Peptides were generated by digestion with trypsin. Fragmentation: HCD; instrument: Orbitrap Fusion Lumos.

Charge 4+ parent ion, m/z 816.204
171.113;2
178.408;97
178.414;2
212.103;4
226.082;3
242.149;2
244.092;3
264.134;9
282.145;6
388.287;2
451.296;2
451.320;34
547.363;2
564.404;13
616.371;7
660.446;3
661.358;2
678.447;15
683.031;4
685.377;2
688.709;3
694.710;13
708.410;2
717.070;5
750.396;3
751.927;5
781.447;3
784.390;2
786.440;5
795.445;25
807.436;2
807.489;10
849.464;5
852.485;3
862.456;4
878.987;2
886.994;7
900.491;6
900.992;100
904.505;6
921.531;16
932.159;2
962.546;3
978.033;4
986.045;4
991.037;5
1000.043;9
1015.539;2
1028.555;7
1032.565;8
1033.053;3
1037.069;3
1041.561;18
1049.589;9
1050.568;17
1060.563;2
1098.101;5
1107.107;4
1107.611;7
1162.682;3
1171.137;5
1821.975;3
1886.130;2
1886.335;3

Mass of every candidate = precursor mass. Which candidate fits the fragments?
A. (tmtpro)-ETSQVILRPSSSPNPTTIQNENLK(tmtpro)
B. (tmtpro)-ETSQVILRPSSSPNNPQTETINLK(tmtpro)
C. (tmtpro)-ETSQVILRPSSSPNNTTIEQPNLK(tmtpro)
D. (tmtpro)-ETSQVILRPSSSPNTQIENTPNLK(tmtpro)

A
Match counts for b and y ions: 19 for A, 11 for B, 11 for C and 12 for D.

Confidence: 99%
Fragment ions:
m/z 900.992: b14^2+
m/z 451.320: y1
m/z 795.445: b12^2+
m/z 1041.561: b17-18^2+
m/z 1050.568: b17^2+
m/z 921.531: y5
m/z 678.447: y3
m/z 564.404: y2
m/z 807.489: y4
m/z 1000.043: b16^2+
m/z 1049.589: y6
m/z 1032.565: y6-17
m/z 1107.611: b18^2+ isotope
m/z 616.371: b8^2+
m/z 904.505: y5-17
m/z 1171.137: b19^2+
m/z 991.037: b16-18^2+
m/z 786.440: b12-18^2+
m/z 751.927: b11^2+
m/z 1098.101: b18-18^2+
m/z 849.464: b5
m/z 1107.107: b18^2+
m/z 212.103: int. PN
m/z 750.396: b4
m/z 244.092: int. NE
m/z 226.082: int. NE-18
m/z 1162.682: y7
m/z 962.546: b6
m/z 708.410: b10^2+
m/z 242.149: int. IQ